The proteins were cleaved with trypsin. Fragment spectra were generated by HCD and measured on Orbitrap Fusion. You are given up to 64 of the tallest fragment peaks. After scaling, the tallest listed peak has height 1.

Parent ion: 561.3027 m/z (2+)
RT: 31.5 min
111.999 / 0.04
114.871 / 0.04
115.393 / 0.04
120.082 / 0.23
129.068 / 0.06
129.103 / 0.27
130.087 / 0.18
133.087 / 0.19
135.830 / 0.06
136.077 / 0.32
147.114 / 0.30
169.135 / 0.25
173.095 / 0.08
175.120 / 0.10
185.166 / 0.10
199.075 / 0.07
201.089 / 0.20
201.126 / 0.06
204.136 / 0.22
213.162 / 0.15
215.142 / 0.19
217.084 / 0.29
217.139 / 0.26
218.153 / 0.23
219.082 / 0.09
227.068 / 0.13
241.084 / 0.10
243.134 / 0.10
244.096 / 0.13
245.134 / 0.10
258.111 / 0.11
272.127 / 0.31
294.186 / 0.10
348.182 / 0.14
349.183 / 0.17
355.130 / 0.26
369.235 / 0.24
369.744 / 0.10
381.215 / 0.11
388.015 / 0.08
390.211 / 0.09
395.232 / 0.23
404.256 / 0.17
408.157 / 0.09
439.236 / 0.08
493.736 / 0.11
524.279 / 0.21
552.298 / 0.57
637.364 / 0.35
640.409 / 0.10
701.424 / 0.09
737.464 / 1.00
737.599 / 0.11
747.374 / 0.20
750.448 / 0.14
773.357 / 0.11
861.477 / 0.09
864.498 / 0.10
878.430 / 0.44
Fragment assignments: immonium F at 120.08 | y1-H2O+ at 129.10 | y1-NH3+ at 130.09 | y1+ at 147.11 | b2-NH3+ at 227.07 | b2+ at 244.10 | y2+ at 294.19 | b3-NH3+ at 355.13 | y3+ at 395.23 | y4+ at 524.28 | parent-H2O++ at 552.30 | y5+ at 637.36 | y6+ at 750.45 | y7-NH3+ at 861.48
Likeliest peptide: QDQIIETFK (99%)
PTMs: none | Formula: C50H80N12O17 | Calculated mass: 1120.5764 Da | Explained intensity: 31% | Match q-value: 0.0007 | Order not fixed by the main ion series: Q1-D2